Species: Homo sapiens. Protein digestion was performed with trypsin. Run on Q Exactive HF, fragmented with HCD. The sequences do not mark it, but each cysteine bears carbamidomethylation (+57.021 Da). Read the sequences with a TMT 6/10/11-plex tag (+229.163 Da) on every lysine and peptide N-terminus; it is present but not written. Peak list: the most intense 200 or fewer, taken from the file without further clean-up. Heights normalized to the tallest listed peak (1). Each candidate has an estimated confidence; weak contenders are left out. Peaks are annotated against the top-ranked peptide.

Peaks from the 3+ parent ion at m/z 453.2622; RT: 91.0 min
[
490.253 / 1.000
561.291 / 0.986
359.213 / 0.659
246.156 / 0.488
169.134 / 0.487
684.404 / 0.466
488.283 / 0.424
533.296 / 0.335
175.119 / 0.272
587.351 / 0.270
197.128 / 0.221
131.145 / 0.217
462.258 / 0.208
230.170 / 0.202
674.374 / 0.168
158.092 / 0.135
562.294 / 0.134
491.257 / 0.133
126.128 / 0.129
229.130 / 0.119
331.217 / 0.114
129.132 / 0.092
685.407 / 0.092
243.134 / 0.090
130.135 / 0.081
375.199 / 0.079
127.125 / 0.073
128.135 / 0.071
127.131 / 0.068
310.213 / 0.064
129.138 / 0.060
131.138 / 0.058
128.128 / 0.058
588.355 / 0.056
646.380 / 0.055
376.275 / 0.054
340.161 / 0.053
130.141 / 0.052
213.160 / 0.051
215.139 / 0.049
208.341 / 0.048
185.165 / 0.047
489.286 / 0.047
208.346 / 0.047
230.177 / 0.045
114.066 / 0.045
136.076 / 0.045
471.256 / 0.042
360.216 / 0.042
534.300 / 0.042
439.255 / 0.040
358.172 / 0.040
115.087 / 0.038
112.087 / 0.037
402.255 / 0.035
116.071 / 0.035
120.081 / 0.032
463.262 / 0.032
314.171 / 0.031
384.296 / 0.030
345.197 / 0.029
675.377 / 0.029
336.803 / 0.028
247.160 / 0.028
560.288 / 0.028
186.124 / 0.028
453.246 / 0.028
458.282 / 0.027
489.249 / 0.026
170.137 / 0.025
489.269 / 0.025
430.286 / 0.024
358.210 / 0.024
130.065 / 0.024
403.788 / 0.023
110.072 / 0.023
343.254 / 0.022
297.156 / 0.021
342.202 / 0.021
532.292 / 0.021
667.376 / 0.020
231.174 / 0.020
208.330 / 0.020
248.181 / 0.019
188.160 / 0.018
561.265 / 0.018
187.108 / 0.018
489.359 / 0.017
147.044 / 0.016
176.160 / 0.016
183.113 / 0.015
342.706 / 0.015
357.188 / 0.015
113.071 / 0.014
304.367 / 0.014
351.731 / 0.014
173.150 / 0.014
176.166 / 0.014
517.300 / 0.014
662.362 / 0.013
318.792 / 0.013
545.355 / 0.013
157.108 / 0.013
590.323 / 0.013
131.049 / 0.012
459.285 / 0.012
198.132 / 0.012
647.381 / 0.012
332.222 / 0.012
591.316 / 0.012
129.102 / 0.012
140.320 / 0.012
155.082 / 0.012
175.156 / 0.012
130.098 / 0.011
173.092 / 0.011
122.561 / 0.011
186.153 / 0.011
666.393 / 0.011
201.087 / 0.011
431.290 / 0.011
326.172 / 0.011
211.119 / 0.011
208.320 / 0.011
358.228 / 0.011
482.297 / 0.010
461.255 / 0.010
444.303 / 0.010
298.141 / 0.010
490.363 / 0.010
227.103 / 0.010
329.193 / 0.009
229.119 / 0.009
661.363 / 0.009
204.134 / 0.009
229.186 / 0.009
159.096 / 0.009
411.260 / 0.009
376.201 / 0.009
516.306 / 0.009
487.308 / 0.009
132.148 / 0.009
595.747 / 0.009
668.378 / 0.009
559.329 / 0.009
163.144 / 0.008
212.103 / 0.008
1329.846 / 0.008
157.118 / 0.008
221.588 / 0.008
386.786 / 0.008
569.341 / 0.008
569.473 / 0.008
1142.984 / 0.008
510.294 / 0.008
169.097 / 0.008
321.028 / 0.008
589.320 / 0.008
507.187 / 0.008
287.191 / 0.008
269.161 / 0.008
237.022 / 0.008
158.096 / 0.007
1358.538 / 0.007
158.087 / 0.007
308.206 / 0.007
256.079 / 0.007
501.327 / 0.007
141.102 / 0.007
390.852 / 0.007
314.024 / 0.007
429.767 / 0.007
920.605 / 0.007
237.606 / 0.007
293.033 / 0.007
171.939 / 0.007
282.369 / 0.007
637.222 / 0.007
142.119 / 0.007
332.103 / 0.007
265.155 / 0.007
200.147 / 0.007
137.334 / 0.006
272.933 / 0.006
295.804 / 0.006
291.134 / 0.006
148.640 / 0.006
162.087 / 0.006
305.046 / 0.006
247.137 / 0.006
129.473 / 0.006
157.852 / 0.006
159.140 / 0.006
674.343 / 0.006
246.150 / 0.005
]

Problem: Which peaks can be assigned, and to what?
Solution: y1 +R 175.119, y2 +A 246.156, y3 +E 375.199, y4 +L 488.283, y5 +V 587.351, y6 +P 684.404, b1 +E 359.213, b2 +M 490.253, b3 +A 561.291, b4 +I 674.374, y1-18 157.108, y1-17 158.092, y2-17 229.130, y3-18 357.188, y3-17 358.172, y4-17 471.256, y5-18 569.341, y6-18 666.393, y6-17 667.376, a1 331.217, a2 462.258, a3 533.296, a4 646.380, internal-PV-28 169.134, internal-EA-28 173.092, internal-VL-28 185.165, internal-PV 197.128, internal-EA 201.087, internal-VL 213.160, internal-LE-28 215.139, internal-LE 243.134, internal-IPV 310.213, internal-LEA 314.171, internal-VLE 342.202, internal-PVLE 439.255, internal-PVLEA 510.294, immonium R-17 112.087, cleaved tag 230.170, tag reporter 126.128, tag reporter 127.125, tag reporter 127.131, tag reporter 128.128, tag reporter 128.135, tag reporter 129.132, tag reporter 129.138, tag reporter 130.135, tag reporter 130.141, tag reporter 131.138, tag reporter 131.145, tag reporter 13C 132.148, y1-17 13C 159.096, internal-PV-28 13C 170.137, internal-PV 13C 198.132, cleaved tag 13C 231.174, y2 13C 247.160, a1 13C 332.222, b1 13C 360.216, y3 13C 376.201, a2 13C 463.262, y4 13C 489.286, b2 13C 491.257, a3 13C 534.300, b3 13C 562.294, y5 13C 588.355, a4 13C 647.381, y6-17 13C 668.378, b4 13C 675.377, y6 13C 685.407

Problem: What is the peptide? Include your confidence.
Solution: EMAIPVLEAR
Match probability: 99%

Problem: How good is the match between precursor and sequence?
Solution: A theoretical m/z of 453.2619 puts the error at +0.7 ppm.

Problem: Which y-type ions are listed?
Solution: y1, y2, y3, y4, y5 and y6.

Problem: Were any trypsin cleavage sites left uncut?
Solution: No missed cleavages.